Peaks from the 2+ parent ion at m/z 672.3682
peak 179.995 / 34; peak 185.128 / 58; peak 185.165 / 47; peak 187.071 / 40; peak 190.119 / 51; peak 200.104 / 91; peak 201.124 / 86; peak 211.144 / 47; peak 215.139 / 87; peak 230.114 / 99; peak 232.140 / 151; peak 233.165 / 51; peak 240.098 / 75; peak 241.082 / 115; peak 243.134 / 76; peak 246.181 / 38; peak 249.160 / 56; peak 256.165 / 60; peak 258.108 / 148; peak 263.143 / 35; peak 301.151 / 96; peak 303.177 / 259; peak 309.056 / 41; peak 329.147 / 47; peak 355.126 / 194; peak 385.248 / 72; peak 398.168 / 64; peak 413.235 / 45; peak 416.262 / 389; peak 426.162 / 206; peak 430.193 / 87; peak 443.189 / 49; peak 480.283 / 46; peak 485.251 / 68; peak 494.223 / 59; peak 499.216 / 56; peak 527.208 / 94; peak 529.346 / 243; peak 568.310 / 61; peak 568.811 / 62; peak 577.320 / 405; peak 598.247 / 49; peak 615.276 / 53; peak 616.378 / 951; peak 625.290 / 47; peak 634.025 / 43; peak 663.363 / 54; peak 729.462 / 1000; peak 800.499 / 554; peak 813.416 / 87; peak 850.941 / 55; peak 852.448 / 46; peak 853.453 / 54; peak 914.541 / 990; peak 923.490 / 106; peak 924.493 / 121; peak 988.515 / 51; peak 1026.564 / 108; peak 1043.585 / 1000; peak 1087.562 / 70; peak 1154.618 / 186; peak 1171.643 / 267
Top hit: TAQENALSILAGR, confident
Mods: none
Chemical formula: C56H98N18O20
Calculated monoisotopic mass: 1342.7205 Da
Precursor mass error: +1.0 ppm
Explained intensity: 77%
Bonds covered: 10 of 12
Protein's organism: Chlorobaculum tepidum
Observed mass: 1342.722 Da
Residues whose order the peaks leave open: T1-A2, G12-R13
What each peak is:
y2 232.140
y3 303.177
y4 416.262
y5 529.346
y6 616.378
y7 729.462
y8 800.499
y9 914.541
y10 1043.585
y11 1171.643
b3 301.151
b4 430.193
b6 615.276
y10-17 1026.564
y11-17 1154.618
y11-18^2 577.320
b5-17 527.208
b6-17 598.247
precursor-18^2 663.363
AL internal 185.128
AQ internal 200.104
LS internal 201.124
QE-28 internal 230.114
QE-18 internal 240.098
QE internal 258.108
AQE internal 329.147
ALSI internal 385.248
AQEN internal 443.189

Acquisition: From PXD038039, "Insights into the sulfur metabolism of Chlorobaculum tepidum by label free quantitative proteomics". The sample derives from Chlorobaculum tepidum TLS. Experimental condition: material: extracellular sulfur globules; time: 20 hours post incubation. Proteolysis was carried out with trypsin. Fragmentation | HCD.